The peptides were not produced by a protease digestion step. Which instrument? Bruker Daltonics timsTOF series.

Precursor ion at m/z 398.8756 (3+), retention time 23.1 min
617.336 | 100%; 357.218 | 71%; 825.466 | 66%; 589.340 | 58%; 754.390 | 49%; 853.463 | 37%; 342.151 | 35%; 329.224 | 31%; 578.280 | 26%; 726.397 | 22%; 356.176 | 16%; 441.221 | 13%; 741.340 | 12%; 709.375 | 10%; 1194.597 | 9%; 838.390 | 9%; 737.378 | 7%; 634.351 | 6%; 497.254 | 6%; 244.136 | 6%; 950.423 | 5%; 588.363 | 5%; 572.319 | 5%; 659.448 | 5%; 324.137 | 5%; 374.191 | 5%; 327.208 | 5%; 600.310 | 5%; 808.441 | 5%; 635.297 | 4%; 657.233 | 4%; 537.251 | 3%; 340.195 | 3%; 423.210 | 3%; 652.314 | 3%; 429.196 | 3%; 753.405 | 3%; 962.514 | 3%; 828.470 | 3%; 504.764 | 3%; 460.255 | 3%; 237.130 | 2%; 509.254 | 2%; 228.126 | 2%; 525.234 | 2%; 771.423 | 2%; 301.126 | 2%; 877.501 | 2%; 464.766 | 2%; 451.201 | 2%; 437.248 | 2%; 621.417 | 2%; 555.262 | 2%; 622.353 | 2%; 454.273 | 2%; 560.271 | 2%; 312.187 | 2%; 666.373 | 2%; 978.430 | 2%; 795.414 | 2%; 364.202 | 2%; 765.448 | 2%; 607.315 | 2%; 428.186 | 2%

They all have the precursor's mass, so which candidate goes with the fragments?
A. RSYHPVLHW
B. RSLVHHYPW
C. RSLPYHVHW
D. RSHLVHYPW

C, peptide RSLPYHVHW. b and y ion matches: 4 for A, 3 for B, 11 for C and 1 for D.

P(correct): 0.99
Ions assigned: internal HV at 237.130 | b2 at 244.136 | internal YH at 301.126 | y2-H2O at 324.137 | a3 at 329.224 | b3-NH3 at 340.195 | y2 at 342.151 | b3 at 357.218 | internal HVH at 374.191 | y3-H2O at 423.210 | b4-NH3 at 437.248 | y3 at 441.221 | b4 at 454.273 | internal PYHV at 497.254 | internal YHVH at 537.251 | y4-H2O at 560.271 | y4 at 578.280 | a5 at 589.340 | b5-NH3 at 600.310 | b5 at 617.336 | a6 at 726.397 | b6-NH3 at 737.378 | y5 at 741.340 | b6 at 754.390 | a7 at 825.466 | y6 at 838.390 | b7 at 853.463 | prec at 1194.597